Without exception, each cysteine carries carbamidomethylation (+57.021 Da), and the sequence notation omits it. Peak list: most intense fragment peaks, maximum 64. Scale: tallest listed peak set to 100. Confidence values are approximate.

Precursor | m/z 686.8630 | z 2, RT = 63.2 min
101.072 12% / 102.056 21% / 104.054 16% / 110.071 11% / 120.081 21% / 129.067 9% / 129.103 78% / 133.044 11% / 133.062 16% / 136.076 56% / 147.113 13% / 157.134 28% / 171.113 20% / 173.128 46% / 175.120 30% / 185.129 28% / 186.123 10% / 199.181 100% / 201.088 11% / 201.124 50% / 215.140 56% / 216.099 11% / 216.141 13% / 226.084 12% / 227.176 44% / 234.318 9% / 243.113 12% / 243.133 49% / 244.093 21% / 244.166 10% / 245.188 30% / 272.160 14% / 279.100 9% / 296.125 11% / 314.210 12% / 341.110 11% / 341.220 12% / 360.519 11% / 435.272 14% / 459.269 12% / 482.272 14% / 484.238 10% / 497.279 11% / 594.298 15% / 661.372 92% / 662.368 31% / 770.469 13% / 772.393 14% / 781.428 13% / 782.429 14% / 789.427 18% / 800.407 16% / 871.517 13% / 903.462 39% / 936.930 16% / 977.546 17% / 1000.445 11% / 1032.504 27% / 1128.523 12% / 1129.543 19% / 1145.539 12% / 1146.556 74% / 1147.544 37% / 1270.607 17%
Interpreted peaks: 175.120 y1 +R; 435.272 y3 +FL; 661.372 y5 +PE; 789.427 y6 +Q; 903.462 y7 +N; 1032.504 y8 +E; 1146.556 y9 +N; 227.176 b2 +LI; 341.220 b3 +N; 772.393 y6-NH3; 1129.543 y9-NH3; 199.181 a2; 101.072 Imm-Q; 102.056 Imm-E; 120.081 Imm-F
Peptide: LINENQPEFLR (confident)
Theoretical neutral mass: 1371.7147 Da | Precursor error: -2.3 ppm | Intensity explained: 35% | Neutral mass: 1371.711 Da | Residues whose order the peaks leave open: P7-E8, F9-L10

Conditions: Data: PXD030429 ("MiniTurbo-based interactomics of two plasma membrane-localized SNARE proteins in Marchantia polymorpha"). Taxon: Marchantia polymorpha. Digestion protease: trypsin. The instrument in this experiment was Q Exactive; ions were fragmented by HCD.